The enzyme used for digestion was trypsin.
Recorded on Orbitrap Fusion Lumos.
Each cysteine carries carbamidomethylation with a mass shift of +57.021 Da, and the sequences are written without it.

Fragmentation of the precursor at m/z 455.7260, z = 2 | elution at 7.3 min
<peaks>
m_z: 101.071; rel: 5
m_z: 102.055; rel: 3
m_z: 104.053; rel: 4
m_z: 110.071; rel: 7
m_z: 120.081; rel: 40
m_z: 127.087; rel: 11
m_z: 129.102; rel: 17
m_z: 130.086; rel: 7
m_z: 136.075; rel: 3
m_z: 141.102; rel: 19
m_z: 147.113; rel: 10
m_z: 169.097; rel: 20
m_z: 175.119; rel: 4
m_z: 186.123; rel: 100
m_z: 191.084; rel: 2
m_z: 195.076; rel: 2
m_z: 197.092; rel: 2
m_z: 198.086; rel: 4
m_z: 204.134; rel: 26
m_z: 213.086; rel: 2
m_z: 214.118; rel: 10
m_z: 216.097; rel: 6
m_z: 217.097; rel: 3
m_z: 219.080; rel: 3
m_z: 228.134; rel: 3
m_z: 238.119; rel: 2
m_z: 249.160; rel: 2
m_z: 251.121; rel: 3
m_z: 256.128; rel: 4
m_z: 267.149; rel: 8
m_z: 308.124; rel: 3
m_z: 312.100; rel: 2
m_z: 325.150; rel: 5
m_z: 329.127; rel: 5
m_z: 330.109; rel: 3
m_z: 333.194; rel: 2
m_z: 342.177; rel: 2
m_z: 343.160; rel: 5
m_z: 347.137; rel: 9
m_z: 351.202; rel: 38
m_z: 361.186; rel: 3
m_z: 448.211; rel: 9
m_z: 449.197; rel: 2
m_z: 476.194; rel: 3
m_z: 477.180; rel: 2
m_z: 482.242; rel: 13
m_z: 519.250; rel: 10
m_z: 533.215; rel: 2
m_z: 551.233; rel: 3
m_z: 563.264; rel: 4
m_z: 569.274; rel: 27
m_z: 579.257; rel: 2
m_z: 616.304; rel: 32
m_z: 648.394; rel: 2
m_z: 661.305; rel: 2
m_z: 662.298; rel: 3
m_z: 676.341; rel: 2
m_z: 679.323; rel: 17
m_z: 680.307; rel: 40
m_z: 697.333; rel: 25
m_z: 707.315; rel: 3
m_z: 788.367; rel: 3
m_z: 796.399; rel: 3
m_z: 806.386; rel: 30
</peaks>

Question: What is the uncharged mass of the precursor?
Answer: (m/z − 1.00728) × 2 = 909.437 Da.

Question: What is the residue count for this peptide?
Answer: Number of residues: 8.

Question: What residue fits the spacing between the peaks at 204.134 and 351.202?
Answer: The gap comes to 147.068. The residue that fits is phenylalanine (F), residue mass 147.068.

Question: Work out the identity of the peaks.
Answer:
immonium Q 101.071
immonium M 104.053
immonium F 120.081
y1-H2O+ 129.102
y1-NH3+ 130.086
y1+ 147.113
a2+ 186.123
internal SM-CO 191.084
b2-NH3+ 197.092
internal QS-H2O 198.086
y2+ 204.134
b2+ 214.118
internal QS 216.097
internal SM 219.080
internal VQ 228.134
b3-NH3+ 325.150
internal QSM-H2O 329.127
y3-H2O+ 333.194
b3+ 342.177
internal QSM 347.137
y3+ 351.202
y4+ 482.242
y5+ 569.274
y6-H2O+ 679.323
y6-NH3+ 680.307
y6+ 697.333
b6+ 707.315
y7+ 796.399

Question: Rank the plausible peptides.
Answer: NVQSMFGK
Est. probability: 0.99
Not ruled out: none in contention

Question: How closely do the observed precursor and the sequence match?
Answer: Error -0.4 ppm vs. calculated m/z 455.7262.